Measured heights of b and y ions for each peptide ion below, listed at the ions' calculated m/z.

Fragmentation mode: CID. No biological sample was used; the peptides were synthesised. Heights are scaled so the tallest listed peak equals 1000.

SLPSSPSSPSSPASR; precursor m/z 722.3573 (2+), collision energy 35
<peaks>
430.241	30 y4
472.240	20 b5
486.741	10 y10(2+)
530.257	20 y11(2+)
604.305	30 y6
622.299	1000 y13(2+)
656.325	20 b7
678.841	160 y14(2+)
701.358	120 y7
743.357	20 b8
788.390	10 y8
875.422	10 y9
972.474	160 y10
1014.474	20 b11
1059.506	20 y11
1243.591	20 y13
</peaks>

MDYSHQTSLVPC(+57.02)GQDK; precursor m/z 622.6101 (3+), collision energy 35
<peaks>
352.655	380 y6(2+)
402.189	50 y7(2+)
432.171	20 b7(2+)
447.220	20 y4
458.731	30 y8(2+)
475.687	20 b8(2+)
502.247	30 y9(2+)
532.229	210 b9(2+)
581.763	440 b10(2+)
607.250	40 y5
616.801	20 y11(2+)
704.303	1000 y6
738.816	20 b13(2+)
762.288	10 b6
802.845	10 b14(2+)
803.372	90 y7
810.378	50 y14(2+)
860.359	60 b15(2+)
867.891	40 y15(2+)
916.456	30 y8
950.367	20 b8
1003.488	30 y9
1063.451	90 b9
1162.520	120 b10
</peaks>

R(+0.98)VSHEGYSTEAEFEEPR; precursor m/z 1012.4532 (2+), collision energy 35
<peaks>
401.214	40 y3
481.252	10 b4
530.257	30 y4
610.294	30 b5
677.325	120 y5
806.368	40 y6
830.379	20 b7
840.860	150 y14(2+)
877.405	110 y7
884.376	240 y15(2+)
917.411	10 b8
925.397	60 b16(2+)
933.911	1000 y16(2+)
1107.495	60 y9
1147.501	20 b10
1194.527	150 y10
1218.539	10 b11
1347.581	30 b12
1357.591	50 y11
1414.612	240 y12
1543.655	100 y13
1623.692	20 b14
1680.714	10 y14
1752.735	50 b15
1767.746	30 y15
</peaks>